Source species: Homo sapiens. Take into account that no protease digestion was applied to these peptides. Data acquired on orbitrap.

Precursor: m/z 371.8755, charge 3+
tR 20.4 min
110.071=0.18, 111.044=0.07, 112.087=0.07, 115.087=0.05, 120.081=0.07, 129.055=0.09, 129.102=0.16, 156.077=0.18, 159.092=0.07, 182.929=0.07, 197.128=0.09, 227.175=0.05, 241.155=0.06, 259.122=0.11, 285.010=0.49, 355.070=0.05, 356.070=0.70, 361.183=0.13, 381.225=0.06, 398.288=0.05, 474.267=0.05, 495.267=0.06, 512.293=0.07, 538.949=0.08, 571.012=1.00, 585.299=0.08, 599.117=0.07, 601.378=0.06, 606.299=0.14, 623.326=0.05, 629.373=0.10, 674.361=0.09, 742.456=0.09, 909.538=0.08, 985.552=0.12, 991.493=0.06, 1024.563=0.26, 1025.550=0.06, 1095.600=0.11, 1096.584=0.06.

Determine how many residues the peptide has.
It has 9 residues.

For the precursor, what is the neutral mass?
Computed: 1112.605 Da. Method: (m/z − 1.00728) × 3.

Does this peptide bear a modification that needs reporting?
No, none to report.

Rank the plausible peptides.
QLRNQIRDA, probability 0.99

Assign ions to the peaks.
112.09 -> R-NH3 immonium, 361.18 -> y3, 381.23 -> b3-NH3, 474.27 -> y4, 495.27 -> b4-NH3, 512.29 -> b4, 585.30 -> y5-NH3, 623.33 -> b5-NH3, 909.54 -> b7, 985.55 -> y8, 1024.56 -> b8

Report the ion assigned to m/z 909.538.
It is b7 at m/z 909.538: the first 7 residues (QLRNQIR), charge 1+.

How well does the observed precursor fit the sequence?
We calculate m/z 371.8756, so the error is -0.3 ppm.

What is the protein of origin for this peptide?
Guanine nucleotide-binding protein G(I)/G(S)/G(T) subunit beta-2 (GNB2, P62879), residues 13 to 21.

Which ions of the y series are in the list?
y3, y4 and y8.